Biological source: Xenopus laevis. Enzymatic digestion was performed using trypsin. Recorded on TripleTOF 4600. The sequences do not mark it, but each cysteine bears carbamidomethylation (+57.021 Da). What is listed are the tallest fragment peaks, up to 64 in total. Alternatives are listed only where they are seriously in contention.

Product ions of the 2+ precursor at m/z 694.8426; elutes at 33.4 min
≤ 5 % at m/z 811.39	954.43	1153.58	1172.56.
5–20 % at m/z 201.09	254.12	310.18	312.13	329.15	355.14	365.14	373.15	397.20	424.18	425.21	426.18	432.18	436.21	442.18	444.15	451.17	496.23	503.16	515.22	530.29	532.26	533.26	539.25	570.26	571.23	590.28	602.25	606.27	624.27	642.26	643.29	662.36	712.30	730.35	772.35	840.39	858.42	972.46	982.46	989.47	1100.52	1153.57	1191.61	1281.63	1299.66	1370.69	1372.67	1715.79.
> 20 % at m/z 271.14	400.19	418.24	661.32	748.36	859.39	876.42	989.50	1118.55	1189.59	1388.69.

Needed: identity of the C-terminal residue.
Residue: lysine (K).

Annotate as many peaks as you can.
| m/z | ion |
|---|---|
| 271.14 | b3 |
| 329.15 | QAE internal |
| 400.19 | b4 |
| 418.24 | y4 |
| 533.26 | y5 |
| 590.28 | y6 |
| 661.32 | y7 |
| 730.35 | y8-H2O |
| 748.36 | y8 |
| 859.39 | y9-NH3 |
| 876.42 | y9 |
| 954.43 | b10-NH3 |
| 989.50 | y10 |
| 1100.52 | b11 |
| 1118.55 | y11 |
| 1172.56 | y12-NH3 |
| 1189.59 | y12 |
| 1388.69 | parent |

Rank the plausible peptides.
AQAELQSAGDEAAK - 99%

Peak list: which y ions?
y4, y5, y6, y7, y8, y9, y10, y11 and y12.

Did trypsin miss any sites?
There are none.

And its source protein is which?
ATP synthase F(1) complex subunit delta, mitochondrial (atp5f1d.L, Q66KY9), residues 131 to 144 (shared; other genes: 2).

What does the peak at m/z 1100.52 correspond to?
m/z 1100.52 is due to b11, that is, the first 11 residues (AQAELQSAGDE), charge 1+.